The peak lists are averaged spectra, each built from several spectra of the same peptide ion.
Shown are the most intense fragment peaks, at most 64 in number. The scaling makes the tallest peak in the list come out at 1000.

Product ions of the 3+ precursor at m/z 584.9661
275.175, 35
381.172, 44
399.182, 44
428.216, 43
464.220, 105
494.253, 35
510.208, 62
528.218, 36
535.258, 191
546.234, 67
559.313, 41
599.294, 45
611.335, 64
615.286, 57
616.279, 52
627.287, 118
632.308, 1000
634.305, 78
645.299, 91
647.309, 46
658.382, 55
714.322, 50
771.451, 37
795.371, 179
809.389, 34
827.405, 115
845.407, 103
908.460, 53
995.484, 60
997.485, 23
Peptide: ESLSEVLSLYPAMTGR - secure
PTMs: none
Chemical formula: C76H125N19O26S
Share of listed intensity explained: 75%
Bond coverage: 8 of 15
Identified fragments: 399.182 = b4-H2O; 464.220 = y4; 528.218 = b5-H2O; 535.258 = y5; 546.234 = b5; 615.286 = y6-NH3; 627.287 = b6-H2O; 632.308 = y6; 645.299 = b6; 795.371 = y7; 827.405 = b8-H2O; 845.407 = b8; 908.460 = y8; 995.484 = y9

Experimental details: This one is from Zea mays. How were the ions fragmented? By CID.